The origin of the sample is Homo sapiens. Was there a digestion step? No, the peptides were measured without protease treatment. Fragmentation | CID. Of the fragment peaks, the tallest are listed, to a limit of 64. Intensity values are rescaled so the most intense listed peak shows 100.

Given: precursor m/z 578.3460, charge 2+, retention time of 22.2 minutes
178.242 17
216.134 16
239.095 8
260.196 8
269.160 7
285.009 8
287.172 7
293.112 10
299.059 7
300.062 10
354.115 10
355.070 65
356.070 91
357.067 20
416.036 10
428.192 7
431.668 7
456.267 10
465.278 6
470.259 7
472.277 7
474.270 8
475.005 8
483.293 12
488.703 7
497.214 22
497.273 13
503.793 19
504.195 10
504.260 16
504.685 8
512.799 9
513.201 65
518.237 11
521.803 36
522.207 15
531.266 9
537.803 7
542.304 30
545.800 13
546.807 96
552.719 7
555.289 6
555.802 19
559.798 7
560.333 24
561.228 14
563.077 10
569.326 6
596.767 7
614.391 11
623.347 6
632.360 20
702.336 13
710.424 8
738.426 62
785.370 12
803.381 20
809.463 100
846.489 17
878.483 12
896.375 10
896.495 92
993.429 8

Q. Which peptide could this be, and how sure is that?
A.
  RVQGTPVASKL, 0.99

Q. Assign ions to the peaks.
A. 260.196 [y_2] | 269.160 [int(ASK-H2O)] | 287.172 [int(ASK)] | 483.293 [int(PVASK)] | 503.793 [b_10-H2O 2+] | 512.799 [b_10 2+] | 542.304 [b_5] | 614.391 [y_6] | 738.426 [b_7] | 809.463 [b_8] | 878.483 [b_9-H2O] | 896.495 [b_9]

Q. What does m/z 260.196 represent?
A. The signal at m/z 260.196 is annotated y_2: the last 2 residues (KL), charge 1+.

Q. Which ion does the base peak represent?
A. The peak at m/z 809.463 is b_8: the first 8 residues (RVQGTPVA), charge 1+.